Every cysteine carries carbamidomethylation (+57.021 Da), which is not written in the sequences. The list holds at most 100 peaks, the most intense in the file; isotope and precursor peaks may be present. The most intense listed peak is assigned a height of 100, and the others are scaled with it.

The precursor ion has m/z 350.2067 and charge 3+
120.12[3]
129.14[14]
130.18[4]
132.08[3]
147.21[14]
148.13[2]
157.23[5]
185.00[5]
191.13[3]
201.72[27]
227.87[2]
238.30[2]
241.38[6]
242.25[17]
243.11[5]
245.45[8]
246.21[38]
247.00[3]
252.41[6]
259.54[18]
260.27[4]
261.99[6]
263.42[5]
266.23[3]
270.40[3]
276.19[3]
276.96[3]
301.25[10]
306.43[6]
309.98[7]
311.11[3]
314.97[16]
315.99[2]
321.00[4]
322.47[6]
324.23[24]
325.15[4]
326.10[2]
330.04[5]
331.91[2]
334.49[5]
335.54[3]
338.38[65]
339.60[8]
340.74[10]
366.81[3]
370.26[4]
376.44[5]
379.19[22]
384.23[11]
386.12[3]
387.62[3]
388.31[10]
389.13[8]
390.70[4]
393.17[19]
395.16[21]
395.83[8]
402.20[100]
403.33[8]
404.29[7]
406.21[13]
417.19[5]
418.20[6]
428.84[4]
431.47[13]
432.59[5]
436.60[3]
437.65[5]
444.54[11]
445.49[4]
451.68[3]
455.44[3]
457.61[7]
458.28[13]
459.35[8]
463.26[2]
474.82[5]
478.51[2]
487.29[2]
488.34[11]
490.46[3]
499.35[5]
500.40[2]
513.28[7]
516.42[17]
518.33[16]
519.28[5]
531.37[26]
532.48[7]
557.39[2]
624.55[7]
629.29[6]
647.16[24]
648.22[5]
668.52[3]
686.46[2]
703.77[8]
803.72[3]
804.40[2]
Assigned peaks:
b7 2+ or y4	402.20
y2	246.21
y4 2+	201.72
y5	531.37
b5 2+	324.23
b4 2+	259.54
b2	242.25
b4	518.33
y1	147.21
y1-H2O	129.14
y5 isotope	532.48
b4 isotope	519.28
immonium F	120.12
Sequence: KLFEEGVVK
Chance of being right: 0.99
Elemental formula: C49H81N11O14; Calculated mass: 1047.5964 Da; Precursor error: +1.7 ppm; Intensity explained: 34%; Cleavages seen: 5 of 8; Precursor neutral mass: 1047.598 Da

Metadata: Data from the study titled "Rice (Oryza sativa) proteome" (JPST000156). Taxonomy: Oryza sativa. Conditions of this sample: material: undifferentiated cultured cells; extract: tryptic digest; fraction: IEF fraction 4. Digestion was done with trypsin. The instrument was LTQ Orbitrap. Fragment tolerance: 0.5 m/z.